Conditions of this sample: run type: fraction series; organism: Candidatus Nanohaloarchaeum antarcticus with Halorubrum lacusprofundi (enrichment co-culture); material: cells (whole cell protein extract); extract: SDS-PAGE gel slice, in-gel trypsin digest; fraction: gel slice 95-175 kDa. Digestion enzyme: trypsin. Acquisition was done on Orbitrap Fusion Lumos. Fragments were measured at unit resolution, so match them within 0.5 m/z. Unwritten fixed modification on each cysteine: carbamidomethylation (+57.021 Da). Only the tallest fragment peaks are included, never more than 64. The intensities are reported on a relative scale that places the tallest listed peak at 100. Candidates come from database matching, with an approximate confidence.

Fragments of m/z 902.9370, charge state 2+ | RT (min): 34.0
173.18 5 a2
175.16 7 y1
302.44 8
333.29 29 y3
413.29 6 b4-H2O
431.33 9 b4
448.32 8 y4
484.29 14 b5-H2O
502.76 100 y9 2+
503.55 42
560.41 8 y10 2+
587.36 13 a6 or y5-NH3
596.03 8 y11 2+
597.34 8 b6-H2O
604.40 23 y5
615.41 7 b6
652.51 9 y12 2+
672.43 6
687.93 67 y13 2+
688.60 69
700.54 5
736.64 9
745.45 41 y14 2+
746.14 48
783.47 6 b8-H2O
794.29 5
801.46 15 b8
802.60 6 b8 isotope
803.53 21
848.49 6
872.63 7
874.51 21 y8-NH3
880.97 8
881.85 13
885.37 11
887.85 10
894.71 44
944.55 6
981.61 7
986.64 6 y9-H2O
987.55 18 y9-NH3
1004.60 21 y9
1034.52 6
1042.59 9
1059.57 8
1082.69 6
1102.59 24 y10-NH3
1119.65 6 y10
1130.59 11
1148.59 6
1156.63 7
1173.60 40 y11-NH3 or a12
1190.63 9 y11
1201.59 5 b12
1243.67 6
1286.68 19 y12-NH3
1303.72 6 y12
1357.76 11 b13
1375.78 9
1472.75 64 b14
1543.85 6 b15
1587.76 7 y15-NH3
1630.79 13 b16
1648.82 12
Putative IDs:
1. SLDDALADLATDRDASR	near certain
Mods: none; Formula: C72H121N23O31; Precursor mass error: -0.2 ppm; Explained intensity: 62%; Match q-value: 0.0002; Precursor neutral mass: 1803.859 Da; Order taken from the database: S1-D3, L9-D12